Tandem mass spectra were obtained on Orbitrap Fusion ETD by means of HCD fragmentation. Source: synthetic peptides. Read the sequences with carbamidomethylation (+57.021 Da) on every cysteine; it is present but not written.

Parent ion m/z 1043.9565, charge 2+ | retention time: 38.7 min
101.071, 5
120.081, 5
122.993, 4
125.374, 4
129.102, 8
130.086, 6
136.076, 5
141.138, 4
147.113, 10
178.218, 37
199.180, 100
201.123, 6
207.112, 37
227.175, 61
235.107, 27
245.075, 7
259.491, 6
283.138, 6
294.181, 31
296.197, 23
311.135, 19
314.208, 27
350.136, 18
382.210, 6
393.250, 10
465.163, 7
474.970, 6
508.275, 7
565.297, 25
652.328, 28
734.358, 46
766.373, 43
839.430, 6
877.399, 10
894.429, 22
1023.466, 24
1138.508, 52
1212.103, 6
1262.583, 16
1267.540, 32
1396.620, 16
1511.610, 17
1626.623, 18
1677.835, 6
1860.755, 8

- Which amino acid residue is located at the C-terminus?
  K, that is, lysine.

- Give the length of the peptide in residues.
  The peptide is 18 residues long.

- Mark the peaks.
  147.11 [y1 +K]; 294.18 [y2 +F]; 393.25 [y3 +V]; 508.28 [y4 +D]; 565.30 [y5 +G]; 652.33 [y6 +S]; 766.37 [y7 +N]; 894.43 [y8 +Q]; 1023.47 [y9 +E]; 1138.51 [y10 +D]; 1267.54 [y11 +E]; 1511.61 [y13 +DE]; 1626.62 [y14 +D]; 1860.76 [y16 +SF]; 227.18 [b2 +II]; 314.21 [b3 +S]; 129.10 [y1-H2O]; 130.09 [y1-NH3]; 877.40 [y8-NH3]; 296.20 [b3-H2O]; 199.18 [a2]; 201.12 [internal IS]; 207.11 [internal SF-CO]; 235.11 [internal SF]; 245.08 [internal DE]; 350.14 [internal SFD]; 465.16 [internal SFDD]; 101.07 [immonium Q]; 120.08 [immonium F]

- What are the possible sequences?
    IISFDDEEDEQNSGDVFK | 0.99

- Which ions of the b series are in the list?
  b2 and b3.